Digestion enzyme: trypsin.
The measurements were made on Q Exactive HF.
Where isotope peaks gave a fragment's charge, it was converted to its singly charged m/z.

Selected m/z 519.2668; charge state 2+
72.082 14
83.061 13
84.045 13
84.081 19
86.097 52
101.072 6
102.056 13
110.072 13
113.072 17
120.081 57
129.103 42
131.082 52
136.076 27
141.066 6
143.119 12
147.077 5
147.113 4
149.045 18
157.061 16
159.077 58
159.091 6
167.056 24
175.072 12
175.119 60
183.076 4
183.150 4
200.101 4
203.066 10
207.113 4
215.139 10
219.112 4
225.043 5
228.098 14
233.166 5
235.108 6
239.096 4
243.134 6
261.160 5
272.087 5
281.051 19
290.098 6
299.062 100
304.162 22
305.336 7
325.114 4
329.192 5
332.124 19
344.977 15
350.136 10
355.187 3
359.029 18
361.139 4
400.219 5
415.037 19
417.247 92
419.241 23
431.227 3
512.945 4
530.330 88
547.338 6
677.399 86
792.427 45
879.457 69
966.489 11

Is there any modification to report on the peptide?
No, there is none to report.

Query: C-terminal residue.
Arginine (R).

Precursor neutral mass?
Take the m/z, subtract 1.00728, multiply what remains by 2, and you get 1036.519 Da.

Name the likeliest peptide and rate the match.
ASSDFILER
Estimated confidence: 0.99

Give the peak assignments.
y3 = 417.247; y4 = 530.330; y5 = 677.399; y7 = 879.457; y1 = 175.119; b2 = 159.077; imm F = 120.081; a2 = 131.082; imm L/I = 86.097; y6 = 792.427; y2 = 304.162; int(SDF-H2O) = 332.124; int(SS-H2O) = 157.061; b3-H2O = 228.098; imm E-H2O = 84.045; imm E = 102.056; int(SS) = 175.072; y8 = 966.489; int(SD) = 203.066; int(LE-CO) = 215.139; int(SDF) = 350.136; int(LE) = 243.134; int(SSD) = 290.098; b2-H2O = 141.066; y3-NH3 = 400.219; int(SS-CO) = 147.077; int(FI-CO) = 233.166; int(FI) = 261.160; int(SSD-H2O) = 272.087; b4 = 361.139; y7-H2O++ = 431.227

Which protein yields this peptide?
Peptide hydrolase (BJF96_g8863, A0A2J8EYN5), residues 63 to 71.

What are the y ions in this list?
y1, y2, y3, y4, y5, y6, y7 and y8.

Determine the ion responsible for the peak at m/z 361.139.
The ion observed at m/z 361.139 is b4. It represents the first 4 residues (ASSD), charge 1+.

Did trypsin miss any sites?
Count: 0.